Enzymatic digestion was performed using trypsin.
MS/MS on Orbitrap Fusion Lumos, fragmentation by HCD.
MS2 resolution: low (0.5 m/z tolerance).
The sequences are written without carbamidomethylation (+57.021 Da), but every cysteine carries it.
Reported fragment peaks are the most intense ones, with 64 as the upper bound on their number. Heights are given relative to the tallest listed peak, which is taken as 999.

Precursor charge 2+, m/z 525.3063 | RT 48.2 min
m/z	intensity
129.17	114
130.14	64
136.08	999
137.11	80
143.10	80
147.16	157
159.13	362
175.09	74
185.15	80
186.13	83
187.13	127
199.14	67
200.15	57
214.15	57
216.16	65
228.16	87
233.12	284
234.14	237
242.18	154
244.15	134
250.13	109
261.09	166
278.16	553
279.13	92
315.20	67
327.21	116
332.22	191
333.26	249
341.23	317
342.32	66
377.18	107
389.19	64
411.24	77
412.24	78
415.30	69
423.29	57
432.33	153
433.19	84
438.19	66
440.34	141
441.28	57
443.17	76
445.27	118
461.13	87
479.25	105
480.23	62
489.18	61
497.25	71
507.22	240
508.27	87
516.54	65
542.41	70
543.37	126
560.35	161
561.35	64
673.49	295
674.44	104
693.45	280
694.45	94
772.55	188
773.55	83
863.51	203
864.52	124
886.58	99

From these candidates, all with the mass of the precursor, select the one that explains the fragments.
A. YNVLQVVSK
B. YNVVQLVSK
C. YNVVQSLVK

A - YNVLQVVSK. b and y ions that find a matching peak: 11 for A, 8 for B and 6 for C.

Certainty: high, 99%
Fragment assignments: 129.17 = y1-18, 147.16 = y1, 216.16 = y2-18, 250.13 = a2, 261.09 = b2-17, 278.16 = b2, 315.20 = y3-18, 333.26 = y3, 377.18 = b3, 415.30 = y4-17, 432.33 = y4, 516.54 = precursor-18^2+, 542.41 = y5-18, 543.37 = y5-17, 560.35 = y5, 561.35 = y5 iso1, 673.49 = y6, 674.44 = y6 iso1, 772.55 = y7, 773.55 = y7 iso1, 886.58 = y8